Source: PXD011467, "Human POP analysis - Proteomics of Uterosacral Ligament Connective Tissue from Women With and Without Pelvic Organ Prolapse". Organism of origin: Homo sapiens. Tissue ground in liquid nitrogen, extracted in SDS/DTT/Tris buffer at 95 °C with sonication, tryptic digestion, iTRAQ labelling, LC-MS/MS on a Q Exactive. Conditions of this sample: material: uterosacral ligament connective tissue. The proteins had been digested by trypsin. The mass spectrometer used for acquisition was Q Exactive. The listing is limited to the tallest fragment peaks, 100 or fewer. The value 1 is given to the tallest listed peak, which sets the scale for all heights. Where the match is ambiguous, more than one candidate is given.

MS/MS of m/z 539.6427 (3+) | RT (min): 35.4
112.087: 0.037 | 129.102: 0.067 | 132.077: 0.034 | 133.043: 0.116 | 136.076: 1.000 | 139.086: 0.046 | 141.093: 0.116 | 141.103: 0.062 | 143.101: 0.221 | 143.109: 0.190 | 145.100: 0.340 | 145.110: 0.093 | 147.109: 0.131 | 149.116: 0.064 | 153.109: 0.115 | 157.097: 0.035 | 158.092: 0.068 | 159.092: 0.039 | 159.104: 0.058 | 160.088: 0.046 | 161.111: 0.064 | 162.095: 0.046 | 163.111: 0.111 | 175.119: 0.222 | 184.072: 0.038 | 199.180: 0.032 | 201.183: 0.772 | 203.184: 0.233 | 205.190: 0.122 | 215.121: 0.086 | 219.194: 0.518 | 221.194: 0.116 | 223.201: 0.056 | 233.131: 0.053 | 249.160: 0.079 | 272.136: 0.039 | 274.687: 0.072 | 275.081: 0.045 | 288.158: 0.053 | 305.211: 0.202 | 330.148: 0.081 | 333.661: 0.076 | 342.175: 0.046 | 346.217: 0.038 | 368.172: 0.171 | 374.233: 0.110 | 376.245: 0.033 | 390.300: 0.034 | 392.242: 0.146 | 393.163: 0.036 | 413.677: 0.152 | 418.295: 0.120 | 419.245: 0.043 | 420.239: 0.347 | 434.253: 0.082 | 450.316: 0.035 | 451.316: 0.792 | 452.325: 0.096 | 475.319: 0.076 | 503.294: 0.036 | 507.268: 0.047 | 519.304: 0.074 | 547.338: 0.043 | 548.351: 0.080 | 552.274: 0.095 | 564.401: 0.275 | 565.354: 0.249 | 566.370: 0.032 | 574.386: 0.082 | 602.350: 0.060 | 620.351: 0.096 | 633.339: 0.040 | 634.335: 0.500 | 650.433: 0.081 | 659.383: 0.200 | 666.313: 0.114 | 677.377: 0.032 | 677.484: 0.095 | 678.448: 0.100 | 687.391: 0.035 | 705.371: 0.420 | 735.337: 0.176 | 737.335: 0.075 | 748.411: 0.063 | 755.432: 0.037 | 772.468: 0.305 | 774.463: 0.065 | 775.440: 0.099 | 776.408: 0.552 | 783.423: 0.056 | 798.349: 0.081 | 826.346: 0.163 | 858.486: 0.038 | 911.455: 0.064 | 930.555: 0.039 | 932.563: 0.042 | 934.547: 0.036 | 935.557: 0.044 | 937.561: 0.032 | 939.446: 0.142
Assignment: (+304.21)-DVDAAYLNK(+304.21)
Match probability: 98%
Competing matches: nothing close
PTMs: an iTRAQ 8-plex tag on the N-terminus and an iTRAQ 8-plex tag on K9 | Monoisotopic mass: 1615.9031 Da | Precursor mass error: +2.0 ppm | Explained intensity: 34% | Cleavages seen: 8 of 8 | Organism: Homo sapiens
Explained peaks: imm(Y) 136.076, tag ion 305.211, a1 392.242, b1 420.239, y1 451.316, b2 519.304, y2 565.354, b3 634.335, a4 677.377, y3 678.448, b4 705.371, a5 748.411, b5 776.408